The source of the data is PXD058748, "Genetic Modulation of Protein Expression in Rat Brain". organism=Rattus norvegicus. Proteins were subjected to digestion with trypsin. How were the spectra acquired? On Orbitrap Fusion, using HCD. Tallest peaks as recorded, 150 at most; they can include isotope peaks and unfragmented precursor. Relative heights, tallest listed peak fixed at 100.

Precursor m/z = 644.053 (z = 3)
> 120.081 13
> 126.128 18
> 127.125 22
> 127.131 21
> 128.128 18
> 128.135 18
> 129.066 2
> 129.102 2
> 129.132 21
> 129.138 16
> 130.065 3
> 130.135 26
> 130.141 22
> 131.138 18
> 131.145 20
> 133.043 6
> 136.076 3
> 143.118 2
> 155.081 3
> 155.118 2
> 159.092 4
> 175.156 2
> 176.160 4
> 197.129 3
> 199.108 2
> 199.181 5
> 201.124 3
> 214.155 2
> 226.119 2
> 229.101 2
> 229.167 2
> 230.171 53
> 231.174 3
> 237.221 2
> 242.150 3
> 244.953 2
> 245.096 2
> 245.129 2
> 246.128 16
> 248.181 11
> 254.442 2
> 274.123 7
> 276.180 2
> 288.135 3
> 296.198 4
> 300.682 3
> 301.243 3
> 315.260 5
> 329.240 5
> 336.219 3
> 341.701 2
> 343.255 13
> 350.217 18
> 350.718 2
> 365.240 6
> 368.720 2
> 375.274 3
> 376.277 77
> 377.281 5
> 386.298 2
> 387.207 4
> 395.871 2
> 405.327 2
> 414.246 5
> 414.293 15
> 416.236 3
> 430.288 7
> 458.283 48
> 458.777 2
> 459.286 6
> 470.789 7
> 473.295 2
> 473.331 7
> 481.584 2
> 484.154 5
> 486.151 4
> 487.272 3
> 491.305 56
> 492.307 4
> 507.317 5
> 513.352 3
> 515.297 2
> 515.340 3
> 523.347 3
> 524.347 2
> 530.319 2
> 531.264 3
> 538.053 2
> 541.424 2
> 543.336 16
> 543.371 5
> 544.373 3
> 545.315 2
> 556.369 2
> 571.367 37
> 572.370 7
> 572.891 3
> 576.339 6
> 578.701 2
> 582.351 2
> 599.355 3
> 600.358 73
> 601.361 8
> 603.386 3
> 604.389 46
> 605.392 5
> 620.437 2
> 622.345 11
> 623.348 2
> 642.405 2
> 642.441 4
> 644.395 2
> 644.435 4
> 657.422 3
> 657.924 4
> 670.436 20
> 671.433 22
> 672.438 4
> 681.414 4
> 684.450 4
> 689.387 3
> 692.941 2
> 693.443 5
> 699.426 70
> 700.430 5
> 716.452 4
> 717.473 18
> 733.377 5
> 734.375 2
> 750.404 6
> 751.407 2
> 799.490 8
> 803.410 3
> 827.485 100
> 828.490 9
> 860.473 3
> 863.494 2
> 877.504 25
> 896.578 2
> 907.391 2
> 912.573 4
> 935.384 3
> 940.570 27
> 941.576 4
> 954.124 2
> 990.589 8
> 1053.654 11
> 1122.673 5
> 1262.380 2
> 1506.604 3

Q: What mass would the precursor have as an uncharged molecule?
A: Take the m/z, subtract 1.00728, multiply what remains by 3, and you get 1929.137 Da.

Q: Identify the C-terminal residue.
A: K (lysine).

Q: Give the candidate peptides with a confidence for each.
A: [TMT6plex]-LAEGVQLLC[Carbamidomethyl]LIDK[TMT6plex] [0.99]

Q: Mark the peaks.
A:
- b6, 827.485
- y1, 376.277
- b4, 600.358
- b5, 699.426
- y2, 491.305
- intact tag, 230.171
- y3, 604.389
- b7, 940.570
- reporter, 130.135
- y5, 877.504
- reporter, 130.141
- reporter, 127.125
- a5, 671.433
- reporter, 129.132
- reporter, 127.131
- reporter, 131.145
- reporter, 128.128
- reporter, 128.135
- reporter, 131.138
- reporter, 126.128
- y4, 717.473
- b3, 543.336
- reporter, 129.138
- internal LC[Carbamidomethyl]-CO, 246.128
- b2, 414.293
- b1, 343.255
- b8, 1053.654
- b6 iso1, 828.490
- a6, 799.490
- y6, 990.589
- b4 iso1, 601.361
- internal LC[Carbamidomethyl], 274.123
- imm. C(cam), 133.043
- b5 iso1, 700.430
- y1 iso1, 377.281
- a1, 315.260
- y3 iso1, 605.392
- internal LLC[Carbamidomethyl], 387.207
- b7 iso1, 941.576
- a7, 912.573
- a5 iso1, 672.438
- b5-H2O, 681.414
- y2 iso1, 492.307
- a3, 515.340
- intact tag iso1, 231.174
- y5-NH3, 860.473
- internal QL, 242.150
- b4-H2O, 582.351
- a2, 386.298
- y2-H2O, 473.295
- internal QL-CO, 214.155

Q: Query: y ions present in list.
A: y1, y2, y3, y4, y5 and y6.

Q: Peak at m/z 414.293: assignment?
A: For m/z 414.293, the assignment is b2: the first 2 residues (LA), charge 1+.

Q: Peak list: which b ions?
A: b1, b2, b3, b4, b5, b6, b7 and b8.